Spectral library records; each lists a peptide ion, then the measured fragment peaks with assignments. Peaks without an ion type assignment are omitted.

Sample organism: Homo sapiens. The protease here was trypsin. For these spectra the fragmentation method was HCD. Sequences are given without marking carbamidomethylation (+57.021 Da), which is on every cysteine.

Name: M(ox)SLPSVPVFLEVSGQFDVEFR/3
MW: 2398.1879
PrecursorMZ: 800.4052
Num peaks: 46
120.081 32 immonium F
169.099 2 internal SV-H2O
169.133 3 internal VP-CO
171.078 3 b2-CH4SO+
173.129 2 internal SL-CO
175.119 10 y1+
187.109 3 internal SV
197.130 4 internal VP
201.124 3 internal SL
215.140 3 internal LE-CO
226.120 4 y3++
233.165 4 internal FL-CO
235.075 29 b2+
243.135 11 internal LE
261.160 13 internal FL
273.119 3 internal SGQ
284.161 11 b3-CH4SO+
320.165 3 a3+
322.188 21 y2+
330.149 8 b3-H2O+
344.195 9 internal PVF
348.159 45 b3+
390.204 10 internal FLE
451.230 18 y3+
457.281 4 internal PVFL
480.282 3 internal PSVPV
489.271 2 internal VFLE
550.299 28 y4+
586.326 25 internal PVFLE
613.303 28 b6-H2O+
627.351 3 internal PSVPVF
631.311 26 b6+
665.328 20 y5+
685.389 9 internal PVFLEV
812.395 32 y6+
827.434 18 b8+
940.453 16 y7+
956.490 8 b9-H2O+
974.507 21 b9+
997.474 60 y8+
1084.506 100 y9+
1183.576 31 y10+
1216.638 4 b11+
1312.619 23 y11+
1425.707 8 y12+
1768.884 3 y15+
Estimated confidence: 99%